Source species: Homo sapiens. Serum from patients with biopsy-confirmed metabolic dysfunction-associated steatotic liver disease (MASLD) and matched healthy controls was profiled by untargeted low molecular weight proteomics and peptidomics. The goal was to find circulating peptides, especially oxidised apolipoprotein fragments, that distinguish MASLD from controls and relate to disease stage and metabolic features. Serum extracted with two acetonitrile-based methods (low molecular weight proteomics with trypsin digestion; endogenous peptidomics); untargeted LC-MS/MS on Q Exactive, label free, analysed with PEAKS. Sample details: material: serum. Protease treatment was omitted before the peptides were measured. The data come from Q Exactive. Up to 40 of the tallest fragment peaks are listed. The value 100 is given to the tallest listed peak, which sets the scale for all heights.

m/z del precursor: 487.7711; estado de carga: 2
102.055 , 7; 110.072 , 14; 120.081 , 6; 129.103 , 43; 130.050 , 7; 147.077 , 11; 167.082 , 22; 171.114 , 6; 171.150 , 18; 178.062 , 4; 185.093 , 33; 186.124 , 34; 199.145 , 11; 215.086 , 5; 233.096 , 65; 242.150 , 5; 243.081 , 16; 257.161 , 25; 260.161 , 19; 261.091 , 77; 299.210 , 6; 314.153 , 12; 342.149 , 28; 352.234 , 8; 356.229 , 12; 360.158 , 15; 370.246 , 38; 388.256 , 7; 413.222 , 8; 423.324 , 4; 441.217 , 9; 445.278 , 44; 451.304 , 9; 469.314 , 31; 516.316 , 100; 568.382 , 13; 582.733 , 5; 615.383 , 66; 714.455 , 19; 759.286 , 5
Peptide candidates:
* EMVVAGKLQ 99%
Theoretical neutral mass: 973.5267 Da; Precursor error: +1.0 ppm; Cleavages seen: 7 of 8; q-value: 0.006; Species: Homo sapiens; Neutral mass: 973.528 Da; Stretches of unproven order: E1-M2
Explained peaks:
147.08 → y1
260.16 → y2
388.26 → y3
445.28 → y4
516.32 → y5
615.38 → y6
714.46 → y7
261.09 → b2
360.16 → b3
130.05 → y1-NH3
242.15 → y2-H2O
370.25 → y3-H2O
243.08 → b2-H2O
342.15 → b3-H2O
441.22 → b4-H2O
102.06 → a1
233.10 → a2
171.11 → int. VA
171.15 → int. VV-CO
186.12 → int. GK
199.15 → int. VV
257.16 → int. AGK
299.21 → int. GKL
356.23 → int. VAGK